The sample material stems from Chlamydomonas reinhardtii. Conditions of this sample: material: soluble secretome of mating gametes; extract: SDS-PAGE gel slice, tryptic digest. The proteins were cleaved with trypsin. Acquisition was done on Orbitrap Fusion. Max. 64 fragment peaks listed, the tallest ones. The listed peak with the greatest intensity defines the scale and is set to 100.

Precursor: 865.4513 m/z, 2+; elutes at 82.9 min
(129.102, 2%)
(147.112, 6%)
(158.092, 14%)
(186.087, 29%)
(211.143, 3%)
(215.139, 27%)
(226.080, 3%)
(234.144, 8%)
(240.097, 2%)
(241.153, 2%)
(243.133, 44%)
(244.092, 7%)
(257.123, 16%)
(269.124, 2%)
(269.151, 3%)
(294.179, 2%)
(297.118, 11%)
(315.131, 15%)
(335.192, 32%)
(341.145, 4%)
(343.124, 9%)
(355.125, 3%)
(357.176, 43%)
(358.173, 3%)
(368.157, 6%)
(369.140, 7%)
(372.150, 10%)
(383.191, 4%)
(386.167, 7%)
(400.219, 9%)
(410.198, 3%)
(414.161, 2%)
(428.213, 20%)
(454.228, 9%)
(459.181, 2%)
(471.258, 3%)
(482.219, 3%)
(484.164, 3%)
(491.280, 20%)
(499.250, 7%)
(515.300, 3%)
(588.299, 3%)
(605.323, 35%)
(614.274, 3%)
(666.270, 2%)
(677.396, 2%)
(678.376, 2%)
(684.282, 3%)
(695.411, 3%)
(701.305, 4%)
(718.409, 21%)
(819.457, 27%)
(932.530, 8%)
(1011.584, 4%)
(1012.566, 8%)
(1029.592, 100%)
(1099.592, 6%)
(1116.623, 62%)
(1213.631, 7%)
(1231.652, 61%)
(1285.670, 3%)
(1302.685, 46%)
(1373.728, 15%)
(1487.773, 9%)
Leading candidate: LENAADSPLTLNGVTSK [99%]
Modifications: none
Elemental formula: C73H124N20O28
Precursor mass error: -0.8 ppm
Bond coverage: 14 of 16
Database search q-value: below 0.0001
Precursor neutral mass: 1728.888 Da
Order not shown by the fragments: L1-E2, G13-V14
Assignments:
ion	m/z
y10	1029.592
y11	1116.623
y12	1231.652
y13	1302.685
b2	243.133
b3	357.176
y6	605.323
y3	335.192
internal NA	186.087
a2	215.139
y8	819.457
y7	718.409
b4	428.213
y5	491.280
internal NAA	257.123
internal ENA	315.131
y14	1373.728
internal NA-CO	158.092
internal ENA-H2O	297.118
internal NAAD	372.150
a4	400.219
y15	1487.773
y9	932.530
y2	234.144
y10-NH3	1012.566
internal EN	244.092
internal ENAA	386.167
y12-H2O	1213.631
b5	499.250
y11-NH3	1099.592
y1	147.112
b7	701.305
y10-H2O	1011.584
internal EN-H2O	226.080
a5	471.258
b5-NH3	482.219
y10++	515.300
internal PL	211.143
b7-NH3	684.282
b4-H2O	410.198
y6-NH3	588.299
y13-NH3	1285.670
b6	614.274
y1-H2O	129.102